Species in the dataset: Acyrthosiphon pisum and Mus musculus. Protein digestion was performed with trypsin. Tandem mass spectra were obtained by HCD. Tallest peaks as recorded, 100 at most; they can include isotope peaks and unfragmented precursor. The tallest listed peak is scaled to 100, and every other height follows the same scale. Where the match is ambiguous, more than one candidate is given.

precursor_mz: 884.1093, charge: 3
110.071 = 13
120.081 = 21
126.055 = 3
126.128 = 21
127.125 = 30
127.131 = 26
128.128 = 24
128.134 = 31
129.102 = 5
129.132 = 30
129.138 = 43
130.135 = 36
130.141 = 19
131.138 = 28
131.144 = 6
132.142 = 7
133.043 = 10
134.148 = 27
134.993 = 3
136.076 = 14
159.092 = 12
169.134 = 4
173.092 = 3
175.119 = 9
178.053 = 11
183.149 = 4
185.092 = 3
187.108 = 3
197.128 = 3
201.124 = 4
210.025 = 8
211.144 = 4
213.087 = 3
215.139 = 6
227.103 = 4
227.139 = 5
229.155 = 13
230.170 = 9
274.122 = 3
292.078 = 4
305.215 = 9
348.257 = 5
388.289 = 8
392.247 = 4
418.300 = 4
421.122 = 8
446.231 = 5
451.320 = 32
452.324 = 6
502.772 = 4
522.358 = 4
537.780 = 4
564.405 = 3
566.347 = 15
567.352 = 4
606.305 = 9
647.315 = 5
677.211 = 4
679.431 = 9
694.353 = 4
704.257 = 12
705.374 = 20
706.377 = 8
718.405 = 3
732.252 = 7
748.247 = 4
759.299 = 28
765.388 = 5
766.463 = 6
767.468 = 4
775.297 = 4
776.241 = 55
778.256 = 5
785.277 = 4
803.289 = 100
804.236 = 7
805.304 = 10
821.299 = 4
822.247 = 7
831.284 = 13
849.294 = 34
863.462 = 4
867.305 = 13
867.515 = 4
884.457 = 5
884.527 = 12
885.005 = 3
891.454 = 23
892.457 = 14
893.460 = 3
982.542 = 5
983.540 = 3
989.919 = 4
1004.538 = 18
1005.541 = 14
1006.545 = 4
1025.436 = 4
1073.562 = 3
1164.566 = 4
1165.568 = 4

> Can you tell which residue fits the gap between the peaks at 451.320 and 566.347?
A difference of 115.027 is observed; it matches aspartate (D), residue mass 115.027.

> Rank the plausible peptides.
[TMTpro]-EGDVWIC[Carbamidomethyl]MELMDTSLDK[TMTpro], near certain

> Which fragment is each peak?
reporter	129.14
reporter	130.14
y1	451.32
reporter	128.13
reporter	129.13
reporter	127.13
reporter	131.14
reporter	134.15
reporter	127.13
reporter	128.13
b5	891.45
reporter	126.13
b4	705.37
reporter	130.14
b6	1004.54
y2	566.35
b5 isotope	892.46
b6 isotope	1005.54
Imm-W	159.09
Imm-C(cam)	133.04
whole tag	305.22
b3	606.31
y3	679.43
b4 isotope	706.38
internal-C[Carbamidomethyl]ME	421.12
reporter	132.14
reporter	131.14
y4	766.46
y1 isotope	452.32
y6	982.54
b7 isotope	1165.57
b7	1164.57
y2 isotope	567.35
y5	867.52
b6 2nd isotope	1006.55
a5	863.46
y4 isotope	767.47
b5 2nd isotope	893.46
y6 isotope	983.54

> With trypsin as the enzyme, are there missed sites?
Missed sites: 0.

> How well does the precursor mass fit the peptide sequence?
Referenced to the computed m/z of 884.1068, the error is +2.8 ppm.

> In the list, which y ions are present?
y1, y2, y3, y4, y5 and y6.